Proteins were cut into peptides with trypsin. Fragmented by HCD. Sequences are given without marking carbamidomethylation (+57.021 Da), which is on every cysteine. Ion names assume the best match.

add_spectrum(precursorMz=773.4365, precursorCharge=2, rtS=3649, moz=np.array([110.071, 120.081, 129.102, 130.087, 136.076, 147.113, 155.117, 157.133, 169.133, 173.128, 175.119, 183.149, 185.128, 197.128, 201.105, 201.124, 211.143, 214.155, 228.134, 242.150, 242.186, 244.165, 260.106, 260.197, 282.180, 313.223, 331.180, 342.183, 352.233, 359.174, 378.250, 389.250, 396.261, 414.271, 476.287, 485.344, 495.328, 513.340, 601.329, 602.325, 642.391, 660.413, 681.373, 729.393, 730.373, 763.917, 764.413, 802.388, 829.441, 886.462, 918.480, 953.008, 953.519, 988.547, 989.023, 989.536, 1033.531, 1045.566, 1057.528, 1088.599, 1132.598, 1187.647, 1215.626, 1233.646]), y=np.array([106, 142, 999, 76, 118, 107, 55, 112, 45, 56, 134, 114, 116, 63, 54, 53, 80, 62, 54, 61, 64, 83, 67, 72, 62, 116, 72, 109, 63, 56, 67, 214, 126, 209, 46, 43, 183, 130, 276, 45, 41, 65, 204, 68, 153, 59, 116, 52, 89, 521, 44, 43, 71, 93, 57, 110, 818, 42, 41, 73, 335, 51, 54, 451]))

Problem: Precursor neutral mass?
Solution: A neutral mass of 1544.858 Da follows from (m/z − 1.00728) × 2.

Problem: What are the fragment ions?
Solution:
y1 +R: 175.119
y3 +LT: 389.250
y5 +PD: 601.329
y6 +E: 730.373
y7 +V: 829.441
y8 +G: 886.462
y9 +F: 1033.531
y10 +V: 1132.598
y11 +T: 1233.646
y12^2+ +K: 681.373
b2 +AL: 185.128
b3 +K: 313.223
b4 +T: 414.271
b5 +V: 513.340
b6 +F: 660.413
y11-H2O: 1215.626
b4-H2O: 396.261
b5-H2O: 495.328
b6-H2O: 642.391
a2: 157.133
a5: 485.344
int. TV-CO: 173.128
int. TV: 201.124
int. LK: 242.186
int. KTVF: 476.287
imm F: 120.081

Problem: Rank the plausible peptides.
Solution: {"ALKTVFGVEPDLTR": "99%"}

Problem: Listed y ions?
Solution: y1, y3, y5, y6, y7, y8, y9, y10, y11 and y12.